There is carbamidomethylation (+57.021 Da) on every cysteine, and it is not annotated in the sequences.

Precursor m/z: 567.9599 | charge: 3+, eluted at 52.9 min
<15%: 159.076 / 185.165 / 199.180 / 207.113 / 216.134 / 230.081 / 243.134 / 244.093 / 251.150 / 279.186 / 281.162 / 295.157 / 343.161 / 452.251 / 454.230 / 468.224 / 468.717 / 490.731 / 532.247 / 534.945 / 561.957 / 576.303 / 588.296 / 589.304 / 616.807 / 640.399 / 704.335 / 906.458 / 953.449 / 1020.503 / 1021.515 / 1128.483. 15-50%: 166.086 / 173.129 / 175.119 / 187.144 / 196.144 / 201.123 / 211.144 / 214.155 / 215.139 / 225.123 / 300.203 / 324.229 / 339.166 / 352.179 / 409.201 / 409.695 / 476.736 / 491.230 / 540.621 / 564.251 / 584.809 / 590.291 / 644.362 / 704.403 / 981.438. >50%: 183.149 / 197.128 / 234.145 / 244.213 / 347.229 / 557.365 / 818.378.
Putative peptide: QLDIHNNYM(ox)PILSK
Probability: 90%
Precursor mass error: +1.3 ppm | Explained intensity: 59% | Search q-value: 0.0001 | Residues whose order the peaks leave open: Q1-I4, H5-Y8, P10-I11, S13-K14
Labelled peaks: [(234.145, "y2"), (347.229, "y3"), (557.365, "y5"), (279.186, "y5²⁺"), (704.403, "y6"), (616.807, "y10²⁺"), (216.134, "y2-H2O"), (640.399, "y6-CH4SO"), (584.809, "y10-CH4SO²⁺"), (225.123, "b2-NH3"), (339.166, "b3-H2O"), (452.251, "b4-H2O"), (589.304, "b5-H2O"), (590.291, "b5-NH3"), (295.157, "b5-H2O²⁺"), (704.335, "b6-NH3"), (352.179, "b6-H2O²⁺"), (818.378, "b7-NH3"), (409.201, "b7-H2O²⁺"), (409.695, "b7-NH3²⁺"), (981.438, "b8-NH3"), (490.731, "b8-H2O²⁺"), (1128.483, "b9-NH3"), (564.251, "b9-H2O²⁺"), (214.155, "a2"), (561.957, "prec-H2O³⁺"), (173.129, "int. LS-CO"), (183.149, "int. PI-CO"), (201.123, "int. LS"), (211.144, "int. PI"), (251.150, "int. IH"), (324.229, "int. PIL")]

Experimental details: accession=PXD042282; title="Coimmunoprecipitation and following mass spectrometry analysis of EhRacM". The sample was prepared from Entamoeba histolytica HM-1:IMSS. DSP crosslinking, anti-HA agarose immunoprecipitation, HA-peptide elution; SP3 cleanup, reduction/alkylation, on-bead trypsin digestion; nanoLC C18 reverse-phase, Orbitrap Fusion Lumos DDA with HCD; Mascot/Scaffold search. Enzyme: trypsin. Acquisition instrument: Orbitrap Fusion Lumos.